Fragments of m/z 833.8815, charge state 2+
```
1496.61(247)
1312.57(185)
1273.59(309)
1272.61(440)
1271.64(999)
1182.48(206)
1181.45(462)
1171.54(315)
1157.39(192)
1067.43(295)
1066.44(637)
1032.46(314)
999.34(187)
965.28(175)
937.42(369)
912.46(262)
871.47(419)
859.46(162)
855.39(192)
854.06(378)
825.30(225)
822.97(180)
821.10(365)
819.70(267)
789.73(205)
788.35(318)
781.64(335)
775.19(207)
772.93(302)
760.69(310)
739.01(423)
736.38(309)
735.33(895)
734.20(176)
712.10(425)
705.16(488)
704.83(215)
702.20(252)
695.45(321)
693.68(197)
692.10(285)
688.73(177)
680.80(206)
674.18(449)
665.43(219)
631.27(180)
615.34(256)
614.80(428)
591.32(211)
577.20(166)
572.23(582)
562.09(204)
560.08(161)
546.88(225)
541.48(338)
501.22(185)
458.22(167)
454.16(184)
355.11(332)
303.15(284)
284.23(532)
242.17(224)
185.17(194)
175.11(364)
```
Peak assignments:
175.11 → y1
284.23 → b3
303.15 → y2
355.11 → b4
458.22 → a5
577.20 → y4
591.32 → y10++
735.33 → y6
736.38 → y6 isotope
937.42 → y8
1066.44 → y9
1067.43 → y9 isotope
1181.45 → y10
1182.48 → y10 isotope
1312.57 → y11
1496.61 → y13
Leading candidate: GILAMDESN(deam)GTC(cam)NKR
Confidence: 0.95
Theoretical neutral mass: 1665.7451 Da | Precursor error: +2.0 ppm | Explained intensity: 29% | Bond coverage: 10 of 14 | Order not shown by the fragments: G1-I2, S8-N9, G10-T11, C12-N13

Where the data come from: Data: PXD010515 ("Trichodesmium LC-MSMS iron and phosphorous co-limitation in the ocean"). The sample was obtained from Trichodesmium erythraeum IMS101. Sample conditions: strain: IMS101. The protease used was trypsin. Tandem mass spectra were obtained on Orbitrap Fusion. Fragment tolerance: 0.5 m/z.